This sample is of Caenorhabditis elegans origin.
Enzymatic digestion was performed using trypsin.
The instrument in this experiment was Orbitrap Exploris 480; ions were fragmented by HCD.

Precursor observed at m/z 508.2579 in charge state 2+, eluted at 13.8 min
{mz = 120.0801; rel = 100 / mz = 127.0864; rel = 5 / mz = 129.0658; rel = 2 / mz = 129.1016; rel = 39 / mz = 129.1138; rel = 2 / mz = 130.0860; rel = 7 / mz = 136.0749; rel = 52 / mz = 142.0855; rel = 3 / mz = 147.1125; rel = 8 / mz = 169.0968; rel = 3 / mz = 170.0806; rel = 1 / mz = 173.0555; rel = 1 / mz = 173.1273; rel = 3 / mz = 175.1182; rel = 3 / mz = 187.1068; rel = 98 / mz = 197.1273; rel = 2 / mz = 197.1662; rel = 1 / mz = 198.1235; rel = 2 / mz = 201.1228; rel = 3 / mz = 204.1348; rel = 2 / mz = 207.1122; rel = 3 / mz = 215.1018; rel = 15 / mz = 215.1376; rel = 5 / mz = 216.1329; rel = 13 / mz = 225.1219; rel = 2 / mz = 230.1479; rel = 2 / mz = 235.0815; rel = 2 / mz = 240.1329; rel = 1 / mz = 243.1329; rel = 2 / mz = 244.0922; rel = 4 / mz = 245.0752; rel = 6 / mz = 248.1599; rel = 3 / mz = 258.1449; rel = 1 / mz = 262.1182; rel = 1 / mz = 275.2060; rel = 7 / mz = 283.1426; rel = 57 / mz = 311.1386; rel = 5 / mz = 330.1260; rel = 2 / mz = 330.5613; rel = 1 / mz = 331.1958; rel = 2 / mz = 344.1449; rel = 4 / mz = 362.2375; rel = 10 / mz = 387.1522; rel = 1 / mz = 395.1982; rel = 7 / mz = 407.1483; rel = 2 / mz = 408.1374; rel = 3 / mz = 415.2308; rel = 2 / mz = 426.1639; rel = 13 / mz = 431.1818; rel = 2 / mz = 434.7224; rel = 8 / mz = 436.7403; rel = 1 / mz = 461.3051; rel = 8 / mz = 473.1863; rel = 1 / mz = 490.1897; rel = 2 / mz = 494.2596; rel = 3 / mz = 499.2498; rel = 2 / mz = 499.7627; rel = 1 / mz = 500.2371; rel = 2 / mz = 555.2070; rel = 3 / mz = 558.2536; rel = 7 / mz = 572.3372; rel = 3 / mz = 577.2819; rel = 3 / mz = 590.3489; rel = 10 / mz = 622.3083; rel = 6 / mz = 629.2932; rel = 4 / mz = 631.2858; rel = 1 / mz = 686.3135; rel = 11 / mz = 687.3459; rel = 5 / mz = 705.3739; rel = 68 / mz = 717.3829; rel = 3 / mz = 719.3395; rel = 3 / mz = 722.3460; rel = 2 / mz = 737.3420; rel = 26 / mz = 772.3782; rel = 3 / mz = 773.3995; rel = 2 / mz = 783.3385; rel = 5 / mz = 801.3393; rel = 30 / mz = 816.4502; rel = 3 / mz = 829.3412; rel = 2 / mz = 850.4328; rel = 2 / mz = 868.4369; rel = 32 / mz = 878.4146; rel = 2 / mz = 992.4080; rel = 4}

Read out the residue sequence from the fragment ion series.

Precursor m/z 508.2579 at 2+ works out to 1014.501 Da neutral mass.

Stepping through the y ions from the C-terminus, beginning from water plus a proton (19.018):
y1 147.1125: +128.0947 = K
y2 275.2060: +128.0935 = K
y3 362.2375: +87.0315 = S
y4 461.3051: +99.0676 = V
y5 590.3489: +129.0438 = E
y6 705.3739: +115.0250 = D
y7 868.4369: +163.0630 = Y
From the final y ion to the whole peptide (MH+): 147.07 = F

b ions, from the N-terminus, starting at a proton (1.007):
b2 311.1386: +310.1313 = tentatively F + Y, order unknown
b3 426.1639: +115.0253 = D
b4 555.2070: +129.0431 = E

matched_peptide = FYDEVSKK; calculated_mass = 1014.502 Da.

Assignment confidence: secure
Assignments: 120.0801 (imm F); 129.1016 (y1-H2O); 130.0860 (y1-NH3); 136.0749 (imm Y); 147.1125 (y1); 169.0968 (internal VS-H2O); 187.1068 (internal VS); 198.1235 (internal SK-H2O); 216.1329 (internal SK); 245.0752 (internal DE); 275.2060 (y2); 283.1426 (a2); 311.1386 (b2); 344.1449 (internal DEV); 362.2375 (y3); 408.1374 (internal YDE); 426.1639 (b3); 434.7224 (y7(2+)); 461.3051 (y4); 499.2498 (precursor-H2O(2+)); 555.2070 (b4); 572.3372 (y5-H2O); 590.3489 (y5); 705.3739 (y6); 850.4328 (y7-H2O); 868.4369 (y7)